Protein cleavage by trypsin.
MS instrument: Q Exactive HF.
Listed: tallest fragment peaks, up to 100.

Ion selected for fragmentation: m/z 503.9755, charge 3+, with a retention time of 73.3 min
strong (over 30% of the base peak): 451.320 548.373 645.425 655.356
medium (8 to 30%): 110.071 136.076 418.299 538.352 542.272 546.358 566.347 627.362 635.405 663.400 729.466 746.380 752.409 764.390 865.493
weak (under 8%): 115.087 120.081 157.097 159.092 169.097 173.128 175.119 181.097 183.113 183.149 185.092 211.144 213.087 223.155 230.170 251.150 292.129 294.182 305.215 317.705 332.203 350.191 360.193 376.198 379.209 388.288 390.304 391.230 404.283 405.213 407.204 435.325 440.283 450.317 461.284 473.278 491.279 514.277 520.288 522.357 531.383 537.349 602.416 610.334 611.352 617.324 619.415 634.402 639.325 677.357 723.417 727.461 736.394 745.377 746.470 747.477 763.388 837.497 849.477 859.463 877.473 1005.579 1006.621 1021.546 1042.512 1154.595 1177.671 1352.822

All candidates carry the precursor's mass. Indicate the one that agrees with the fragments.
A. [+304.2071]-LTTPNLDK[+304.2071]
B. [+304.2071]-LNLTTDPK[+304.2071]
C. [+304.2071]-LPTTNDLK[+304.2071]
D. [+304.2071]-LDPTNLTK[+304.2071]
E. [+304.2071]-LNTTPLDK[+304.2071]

Answer B: [+304.2071]-LNLTTDPK[+304.2071].

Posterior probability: 0.98
Annotated peaks:
| m/z | ion |
|---|---|
| 451.320 | y1 +K[+304.2071] |
| 548.373 | y2 +P |
| 663.400 | y3 +D |
| 332.203 | y3²⁺ |
| 865.493 | y5 +TT |
| 418.299 | b1 +[+304.2071]-L |
| 645.425 | b3 +NL |
| 746.470 | b4 +T |
| 390.304 | a1 |
| 305.215 | intact tag |